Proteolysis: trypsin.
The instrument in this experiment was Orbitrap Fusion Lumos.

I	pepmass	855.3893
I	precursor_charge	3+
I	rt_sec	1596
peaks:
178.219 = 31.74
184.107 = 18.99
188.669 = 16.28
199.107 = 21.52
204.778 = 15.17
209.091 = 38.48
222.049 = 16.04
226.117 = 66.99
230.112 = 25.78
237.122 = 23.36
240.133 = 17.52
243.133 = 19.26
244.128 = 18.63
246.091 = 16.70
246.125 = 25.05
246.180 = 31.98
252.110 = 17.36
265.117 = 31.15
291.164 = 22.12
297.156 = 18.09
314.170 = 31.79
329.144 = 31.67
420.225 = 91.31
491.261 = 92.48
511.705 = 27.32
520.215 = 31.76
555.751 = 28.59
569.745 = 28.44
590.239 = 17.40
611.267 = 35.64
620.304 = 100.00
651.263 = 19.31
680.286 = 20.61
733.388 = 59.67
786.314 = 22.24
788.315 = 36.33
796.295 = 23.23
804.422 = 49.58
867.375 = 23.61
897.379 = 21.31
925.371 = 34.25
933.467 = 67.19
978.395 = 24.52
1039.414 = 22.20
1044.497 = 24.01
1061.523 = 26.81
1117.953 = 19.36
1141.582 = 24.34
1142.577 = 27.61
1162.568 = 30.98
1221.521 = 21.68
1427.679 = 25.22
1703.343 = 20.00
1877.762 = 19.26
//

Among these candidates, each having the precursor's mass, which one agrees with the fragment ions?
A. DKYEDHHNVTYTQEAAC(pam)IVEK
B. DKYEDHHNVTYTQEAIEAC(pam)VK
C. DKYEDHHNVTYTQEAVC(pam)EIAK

The answer is B. b and y ions matched: 12 for A, 16 for B and 12 for C.

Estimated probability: 90%
Peak assignments: 246.180 [y2 +VK], 420.225 [y3 +C(pam)], 491.261 [y4 +A], 620.304 [y5 +E], 733.388 [y6 +I], 804.422 [y7 +A], 933.467 [y8 +E], 1061.523 [y9 +Q], 1162.568 [y10 +T], 244.128 [b2 +DK], 651.263 [b5 +YED], 788.315 [b6 +H], 925.371 [b7 +H], 1039.414 [b8 +N], 520.215 [b8++], 569.745 [b9++ +V], 1044.497 [y9-NH3], 226.117 [b2-H2O], 1221.521 [b10-H2O], 611.267 [b10-H2O++], 897.379 [a7], 230.112 [int TQ], 237.122 [int TY-CO], 243.133 [int IE], 246.091 [int AC(pam)], 265.117 [int TY], 314.170 [int EAI], 329.144 [int QEA]